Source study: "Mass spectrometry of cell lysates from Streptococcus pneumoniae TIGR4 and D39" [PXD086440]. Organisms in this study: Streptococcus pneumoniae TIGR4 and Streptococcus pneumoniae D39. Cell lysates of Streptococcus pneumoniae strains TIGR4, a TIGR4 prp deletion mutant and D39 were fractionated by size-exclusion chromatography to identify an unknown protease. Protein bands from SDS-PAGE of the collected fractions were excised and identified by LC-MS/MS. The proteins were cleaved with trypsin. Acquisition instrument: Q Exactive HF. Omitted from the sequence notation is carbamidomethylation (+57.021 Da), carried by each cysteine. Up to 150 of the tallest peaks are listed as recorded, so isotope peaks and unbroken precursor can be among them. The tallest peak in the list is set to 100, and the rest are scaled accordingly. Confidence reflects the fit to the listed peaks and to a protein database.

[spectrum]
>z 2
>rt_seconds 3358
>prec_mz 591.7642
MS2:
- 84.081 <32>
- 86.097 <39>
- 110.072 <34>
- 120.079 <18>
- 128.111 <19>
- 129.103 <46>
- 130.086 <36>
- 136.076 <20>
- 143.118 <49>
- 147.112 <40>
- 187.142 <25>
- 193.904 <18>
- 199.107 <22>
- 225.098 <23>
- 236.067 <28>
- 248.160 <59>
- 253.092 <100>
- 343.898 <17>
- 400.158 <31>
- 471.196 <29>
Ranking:
* DHFAYWDTK 0.99
Calculated mass: 1181.5142 Da
Backbone bonds with an ion: 5 of 8
Measured neutral mass: 1181.514 Da
Order not fixed by the main ion series: D1-H2, Y5-D7
Fragment matches:
253.092	b2
248.160	y2
129.103	y1-H2O
147.112	y1
130.086	y1-NH3
110.072	imm. H
84.081	imm. K-NH3
400.158	b3
471.196	b4
225.098	a2
136.076	imm. Y
120.079	imm. F